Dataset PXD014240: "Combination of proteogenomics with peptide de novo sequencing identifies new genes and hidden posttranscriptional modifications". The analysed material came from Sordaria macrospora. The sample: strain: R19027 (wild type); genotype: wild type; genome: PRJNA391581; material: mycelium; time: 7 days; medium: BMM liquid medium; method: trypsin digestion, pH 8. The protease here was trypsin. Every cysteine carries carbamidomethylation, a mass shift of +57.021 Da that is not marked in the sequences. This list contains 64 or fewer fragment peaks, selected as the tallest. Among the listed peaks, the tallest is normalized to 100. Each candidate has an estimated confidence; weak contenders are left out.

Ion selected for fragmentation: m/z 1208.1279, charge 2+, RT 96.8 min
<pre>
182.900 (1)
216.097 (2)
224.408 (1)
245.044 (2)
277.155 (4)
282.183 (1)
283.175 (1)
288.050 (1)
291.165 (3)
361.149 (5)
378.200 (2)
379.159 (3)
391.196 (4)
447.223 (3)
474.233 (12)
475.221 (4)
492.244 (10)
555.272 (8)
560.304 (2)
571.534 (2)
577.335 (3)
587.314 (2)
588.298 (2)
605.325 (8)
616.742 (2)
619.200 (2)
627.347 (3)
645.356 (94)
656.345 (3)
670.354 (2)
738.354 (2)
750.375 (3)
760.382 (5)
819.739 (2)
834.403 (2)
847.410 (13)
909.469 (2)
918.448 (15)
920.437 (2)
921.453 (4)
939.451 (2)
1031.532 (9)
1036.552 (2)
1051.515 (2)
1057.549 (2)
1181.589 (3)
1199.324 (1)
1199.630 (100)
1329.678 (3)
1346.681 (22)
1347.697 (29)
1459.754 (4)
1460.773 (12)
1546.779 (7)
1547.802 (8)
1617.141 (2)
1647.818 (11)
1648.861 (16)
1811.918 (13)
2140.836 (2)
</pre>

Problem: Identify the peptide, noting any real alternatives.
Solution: IYNTLYTSLFPALASDPSGLGSK - very strong

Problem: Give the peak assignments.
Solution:
mz,ion
1199.630,y13
645.356,y7
1346.681,y14
918.448,y10
847.410,y9
474.233,b4-H2O
492.244,b4
1031.532,y11
605.325,b5
555.272,PALASD internal
361.149,YNT-H2O internal
760.382,y8
1459.754,y15
391.196,b3
277.155,b2
475.221,b4-NH3
379.159,YNT internal
291.165,y3
1329.678,y14-NH3
577.335,a5
750.375,b6-H2O
627.347,y7-H2O
939.451,b8-NH3
587.314,b5-H2O
216.097,NT internal
378.200,TLY internal
588.298,b5-NH3

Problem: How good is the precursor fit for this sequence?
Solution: The m/z should be 1208.1257 in theory, so the error is +1.8 ppm.

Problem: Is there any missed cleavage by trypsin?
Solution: None present.

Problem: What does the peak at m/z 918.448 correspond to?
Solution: The peak at m/z 918.448 is assigned to y10, which represents the last 10 residues (ASDPSGLGSK), charge 1+.

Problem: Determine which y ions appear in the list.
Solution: y3, y7, y8, y9, y10, y11, y13, y14 and y15.